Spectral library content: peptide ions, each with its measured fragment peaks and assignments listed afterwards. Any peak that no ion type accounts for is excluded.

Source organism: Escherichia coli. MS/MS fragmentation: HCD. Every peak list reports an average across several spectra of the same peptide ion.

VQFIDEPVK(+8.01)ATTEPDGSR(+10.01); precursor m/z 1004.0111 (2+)
(101.071, 79) "immonium Q"
(102.055, 48) "immonium E"
(120.081, 181) "immonium F"
(169.133, 146) "internal PV-CO"
(185.127, 300) "y1"
(197.128, 115) "internal PV"
(199.107, 45) "internal EP-CO"
(200.139, 43) "a2"
(201.123, 39) "internal ID-CO"
(211.107, 218) "b2-NH3"
(227.102, 72) "internal EP"
(228.134, 999) "b2"
(229.118, 76) "internal ID"
(233.164, 148) "internal FI-CO"
(245.076, 111) "internal DE"
(248.138, 67) "internal QF-CO"
(261.159, 62) "internal FI"
(272.159, 125) "y2"
(276.133, 70) "internal QF"
(311.171, 39) "y3-H2O"
(329.180, 788) "y3"
(333.237, 88) "internal PVK(+8.01)"
(358.157, 48) "internal IDE"
(375.202, 350) "b3"
(376.185, 106) "internal FID"
(389.217, 40) "internal QFI"
(488.289, 89) "b4"
(540.277, 53) "y10++"
(541.260, 428) "y5"
(638.336, 40) "y12++"
(670.302, 57) "y6"
(693.851, 40) "y13-H2O++"
(771.349, 91) "y7"
(872.396, 204) "y8"
(943.433, 317) "y9"
(1079.542, 179) "y10"
(1178.605, 57) "y11"
(1257.648, 50) "y12-H2O"
(1275.663, 426) "y12"
(1404.705, 81) "y13"
(1519.732, 108) "y14"
Estimated confidence: 0.99

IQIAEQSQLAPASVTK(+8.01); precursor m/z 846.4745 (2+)
(101.071, 256) "immonium Q"
(102.055, 119) "immonium E"
(137.116, 424) "y1-H2O"
(155.127, 126) "y1"
(214.154, 173) "a2"
(225.122, 290) "b2-NH3"
(256.174, 201) "y2"
(355.231, 191) "b3"
(442.274, 204) "y4"
(513.305, 72) "y5"
(592.353, 98) "y6-H2O"
(610.363, 999) "y6"
(681.400, 295) "y7"
(794.484, 95) "y8"
(1009.575, 73) "y10"
Estimated confidence: 0.99

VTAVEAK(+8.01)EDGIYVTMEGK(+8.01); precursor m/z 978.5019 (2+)
(102.055, 109) "immonium E"
(104.053, 264) "immonium M"
(136.075, 574) "immonium Y"
(137.116, 999) "y1-H2O"
(155.127, 237) "y1"
(173.128, 191) "a2"
(183.112, 877) "b2-H2O"
(194.137, 136) "y2-H2O"
(201.123, 358) "b2"
(212.148, 575) "y2"
(254.149, 972) "b3-H2O"
(272.160, 365) "b3"
(284.087, 145) "internal EDG-H2O"
(286.139, 185) "internal DGI"
(302.098, 84) "internal EDG"
(323.180, 415) "y3-H2O"
(334.176, 75) "internal GIY"
(341.190, 296) "y3"
(343.233, 167) "a4"
(346.175, 95) "internal YVT-H2O"
(364.186, 76) "internal YVT"
(371.228, 92) "b4"
(401.202, 137) "internal TAVE"
(415.178, 109) "internal EDGI"
(472.232, 293) "y4"
(573.278, 402) "y5"
(672.347, 138) "y6"
(835.410, 191) "y7"
(1005.514, 97) "y9"
(1121.582, 86) "b11"
Estimated confidence: 0.99